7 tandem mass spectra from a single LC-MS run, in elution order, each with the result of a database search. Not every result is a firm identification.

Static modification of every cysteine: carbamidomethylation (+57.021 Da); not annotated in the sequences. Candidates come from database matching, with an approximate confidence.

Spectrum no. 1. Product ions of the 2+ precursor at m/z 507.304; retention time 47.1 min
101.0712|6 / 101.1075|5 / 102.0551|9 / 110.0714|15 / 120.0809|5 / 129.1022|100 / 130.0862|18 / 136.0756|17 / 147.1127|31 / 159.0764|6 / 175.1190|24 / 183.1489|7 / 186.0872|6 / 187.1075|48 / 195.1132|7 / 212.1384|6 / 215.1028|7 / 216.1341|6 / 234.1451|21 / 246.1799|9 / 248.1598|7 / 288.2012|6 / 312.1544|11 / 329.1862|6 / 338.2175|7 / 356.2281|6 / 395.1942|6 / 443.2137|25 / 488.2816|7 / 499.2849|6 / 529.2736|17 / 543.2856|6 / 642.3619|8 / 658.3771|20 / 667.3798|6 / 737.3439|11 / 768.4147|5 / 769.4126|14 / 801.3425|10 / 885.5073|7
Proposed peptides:
1) KVQPDVISK, 99%
Explained intensity: 49%
Fragment assignments: imm. Q 101.0712, a1 101.1075, y1-H2O 129.1022, y1-NH3 130.0862, y1 147.1127, y2-H2O 216.1341, y2 234.1451, int(PDV) 312.1544, b3-H2O 338.2175, b3 356.2281, y6 658.3771, b6 667.3798, y7-H2O 768.4147, y7-NH3 769.4126, y8 885.5073

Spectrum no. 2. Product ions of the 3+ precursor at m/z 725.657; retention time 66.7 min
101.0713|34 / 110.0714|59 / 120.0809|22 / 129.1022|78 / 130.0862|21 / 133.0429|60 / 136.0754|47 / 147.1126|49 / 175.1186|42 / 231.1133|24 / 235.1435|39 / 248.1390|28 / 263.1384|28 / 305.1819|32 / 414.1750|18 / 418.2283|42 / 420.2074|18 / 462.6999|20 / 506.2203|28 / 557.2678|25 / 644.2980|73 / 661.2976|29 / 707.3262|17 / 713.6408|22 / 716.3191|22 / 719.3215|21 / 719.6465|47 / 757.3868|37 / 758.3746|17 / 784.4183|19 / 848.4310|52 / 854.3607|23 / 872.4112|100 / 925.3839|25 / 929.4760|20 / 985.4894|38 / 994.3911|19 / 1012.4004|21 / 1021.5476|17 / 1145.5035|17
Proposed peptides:
1) QFQGHTDGASCIDISHDGTK isolated at M+1, 85%
Explained intensity: 62%
Fragment assignments: a1 101.0713, imm. H 110.0714, imm. F 120.0809, y1-H2O 129.1022, y1-NH3 130.0862, imm. C(cam) 133.0429, y1 147.1126, a2 248.1390, y3 305.1819, y4 420.2074, b9-H2O 2+ 462.6999, b10-H2O 2+ 506.2203, y5 557.2678, y6 644.2980, precursor-H2O 3+ 719.3215, precursor-NH3 3+ 719.6465, y7 757.3868, y8 872.4112, b9-NH3 925.3839, y9 985.4894, b10-NH3 1012.4004

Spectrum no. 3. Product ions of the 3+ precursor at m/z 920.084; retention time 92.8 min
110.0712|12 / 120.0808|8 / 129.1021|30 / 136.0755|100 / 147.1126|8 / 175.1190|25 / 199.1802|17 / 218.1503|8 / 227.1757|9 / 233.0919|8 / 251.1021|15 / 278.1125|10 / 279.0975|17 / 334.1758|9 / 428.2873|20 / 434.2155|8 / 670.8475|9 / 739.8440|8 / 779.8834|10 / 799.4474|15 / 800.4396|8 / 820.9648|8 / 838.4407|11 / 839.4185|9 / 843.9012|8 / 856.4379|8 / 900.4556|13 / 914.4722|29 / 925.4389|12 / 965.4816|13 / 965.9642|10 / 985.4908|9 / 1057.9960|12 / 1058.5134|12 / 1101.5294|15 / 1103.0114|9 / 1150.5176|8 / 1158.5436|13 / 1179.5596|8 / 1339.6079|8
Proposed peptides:
1) YDYNSGEELESYKGHFGPIHCVR isolated at M+1, 90%
Explained intensity: 50%
Fragment assignments: imm. H 110.0712, imm. F 120.0808, imm. Y 136.0755, y1 175.1190, a2 251.1021, int(YN) 278.1125, b2 279.0975, y5-NH3 2+ 334.1758, y3 434.2155, y7 838.4407, y14 2+ 843.9012, y15 2+ 900.4556, y8 985.4908, y18 2+ 1057.9960, y19 2+ 1101.5294, y20 2+ 1158.5436

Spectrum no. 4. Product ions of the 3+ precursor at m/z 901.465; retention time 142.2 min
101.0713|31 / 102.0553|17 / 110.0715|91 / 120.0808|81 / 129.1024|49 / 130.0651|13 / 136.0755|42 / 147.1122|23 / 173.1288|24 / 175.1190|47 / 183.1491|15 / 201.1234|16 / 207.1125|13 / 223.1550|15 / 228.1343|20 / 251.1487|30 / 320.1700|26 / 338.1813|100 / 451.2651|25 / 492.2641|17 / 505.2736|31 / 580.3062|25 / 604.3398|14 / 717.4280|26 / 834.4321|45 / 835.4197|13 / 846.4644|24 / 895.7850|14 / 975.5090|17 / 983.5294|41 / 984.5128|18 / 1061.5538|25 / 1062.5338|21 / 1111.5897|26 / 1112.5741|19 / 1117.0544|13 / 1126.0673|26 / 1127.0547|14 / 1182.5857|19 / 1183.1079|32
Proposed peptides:
1) SIHLEGDGQQLLDALQHELVTTQR isolated at M+1, 75%
2) SIHLEGDGQ(deam)QLLDALQHELVTTQR, 5%
Fragment assignments for the leading candidate: imm. Q 101.0713, imm. E 102.0553, imm. H 110.0715, a2 173.1288, y1 175.1190, b2 201.1234, int(IH-CO) 223.1550, int(IH) 251.1487, b3-H2O 320.1700, b3 338.1813, b4 451.2651, y8 2+ 492.2641, y4 505.2736, b5 580.3062, y5 604.3398, y6 717.4280, y22 3+ 834.4321, y7 846.4644, y17 2+ 975.5090, y8 983.5294, y19 2+ 1061.5538, y9 1111.5897, y20-H2O 2+ 1117.0544, y20 2+ 1126.0673

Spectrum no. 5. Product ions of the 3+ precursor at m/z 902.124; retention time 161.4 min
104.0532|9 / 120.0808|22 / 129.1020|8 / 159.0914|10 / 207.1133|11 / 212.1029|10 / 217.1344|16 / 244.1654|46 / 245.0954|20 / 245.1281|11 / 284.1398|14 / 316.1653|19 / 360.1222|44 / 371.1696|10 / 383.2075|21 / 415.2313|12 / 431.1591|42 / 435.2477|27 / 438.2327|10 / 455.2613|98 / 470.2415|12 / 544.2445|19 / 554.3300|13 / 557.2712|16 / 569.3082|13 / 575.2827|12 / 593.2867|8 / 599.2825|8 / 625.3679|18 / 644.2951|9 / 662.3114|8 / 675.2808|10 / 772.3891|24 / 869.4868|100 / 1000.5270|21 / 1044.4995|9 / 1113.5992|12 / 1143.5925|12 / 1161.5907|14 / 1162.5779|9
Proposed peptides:
1) SFGTTVSPWVVPM(ox)DALMPFAVPNPK, 90%
Explained intensity: 91%
Fragment assignments: imm. M 104.0532, imm. F 120.0808, y1-H2O 129.1020, imm. W 159.0914, a2 207.1133, int(PN) 212.1029, int(PF-CO) 217.1344, y2 244.1654, int(PM(ox)) 245.0954, int(PF) 245.1281, int(PW) 284.1398, int(PFA) 316.1653, int(PM(ox)D) 360.1222, int(SPW) 371.1696, int(PWV) 383.2075, int(PFAV) 415.2313, int(PM(ox)DA) 431.1591, y8 2+ 435.2477, y4-NH3 438.2327, y4 455.2613, int(VSPW) 470.2415, int(PM(ox)DAL) 544.2445, y5 554.3300, b6-H2O 575.2827, b6 593.2867, y6 625.3679, b7-H2O 662.3114, int(PM(ox)DALM) 675.2808, y14 2+ 772.3891, y8 869.4868, y9 1000.5270, b11-H2O 1143.5925, b11 1161.5907

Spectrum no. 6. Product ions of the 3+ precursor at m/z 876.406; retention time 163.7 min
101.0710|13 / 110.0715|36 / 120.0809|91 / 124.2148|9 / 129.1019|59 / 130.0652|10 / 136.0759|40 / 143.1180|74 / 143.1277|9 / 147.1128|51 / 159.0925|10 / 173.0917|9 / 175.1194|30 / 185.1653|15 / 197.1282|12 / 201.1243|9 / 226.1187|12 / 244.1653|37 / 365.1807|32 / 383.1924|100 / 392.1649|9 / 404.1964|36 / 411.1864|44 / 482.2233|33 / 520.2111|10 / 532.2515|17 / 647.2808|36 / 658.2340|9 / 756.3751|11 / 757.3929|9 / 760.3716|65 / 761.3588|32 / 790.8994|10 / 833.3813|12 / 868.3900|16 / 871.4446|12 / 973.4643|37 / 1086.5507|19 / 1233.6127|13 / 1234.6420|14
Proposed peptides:
1) Q(deam)EGIATSDNFMQAFLNVLDQCPK, 45%
2) QEGIATSDN(deam)FMQAFLNVLDQCPK, 25%
3) QEGIATSDNFMQ(deam)AFLNVLDQCPK, 20%
The doubt is over which residue is modified.
Fragment assignments for the leading candidate: imm. Q 101.0710, imm. F 120.0809, y1-H2O 129.1019, y1 147.1128, int(AT) 173.0917, y2 244.1653, y3 404.1964, b4-H2O 411.1864, b5-H2O 482.2233, y4 532.2515, y5 647.2808, y6 760.3716, y8 973.4643, y9 1086.5507, y10 1233.6127

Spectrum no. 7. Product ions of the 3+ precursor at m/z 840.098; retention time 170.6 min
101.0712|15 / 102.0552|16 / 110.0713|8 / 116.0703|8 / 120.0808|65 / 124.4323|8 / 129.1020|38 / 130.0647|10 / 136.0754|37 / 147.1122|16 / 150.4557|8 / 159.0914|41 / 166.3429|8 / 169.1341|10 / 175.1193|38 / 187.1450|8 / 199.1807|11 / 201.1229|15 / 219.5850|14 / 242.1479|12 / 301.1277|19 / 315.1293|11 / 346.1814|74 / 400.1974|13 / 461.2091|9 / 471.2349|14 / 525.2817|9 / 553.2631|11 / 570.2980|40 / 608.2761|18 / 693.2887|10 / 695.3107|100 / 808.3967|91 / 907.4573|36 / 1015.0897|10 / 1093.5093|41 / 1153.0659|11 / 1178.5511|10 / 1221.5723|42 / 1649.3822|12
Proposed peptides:
1) AVWNVLGNLSEIQGEVLSFDGNR isolated at M+1, 90%
Explained intensity: 73%
Fragment assignments: imm. Q 101.0712, imm. E 102.0552, imm. F 120.0808, imm. W 159.0914, y1 175.1193, int(LS) 201.1229, int(IQ) 242.1479, int(WN) 301.1277, int(QGE) 315.1293, y3 346.1814, int(VWN) 400.1974, y4 461.2091, b4 471.2349, b5 570.2980, y5 608.2761, y6 695.3107, y7 808.3967, y8 907.4573, y10 1093.5093, y11 1221.5723

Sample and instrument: The material is from Homo sapiens. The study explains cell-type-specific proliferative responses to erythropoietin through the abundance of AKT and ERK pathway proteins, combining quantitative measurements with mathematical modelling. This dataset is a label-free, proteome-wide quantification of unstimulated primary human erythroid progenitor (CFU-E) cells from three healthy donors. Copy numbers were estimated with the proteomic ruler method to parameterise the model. Sample conditions: strain: primary erythroid progenitor (CFU-E) cells; material: whole cell lysate; clinical group: healthy donor; treatment: unstimulated, growth factor deprived; method: label-free LC-MS/MS, Q Exactive. The protease used was trypsin. How were the ions fragmented? By HCD.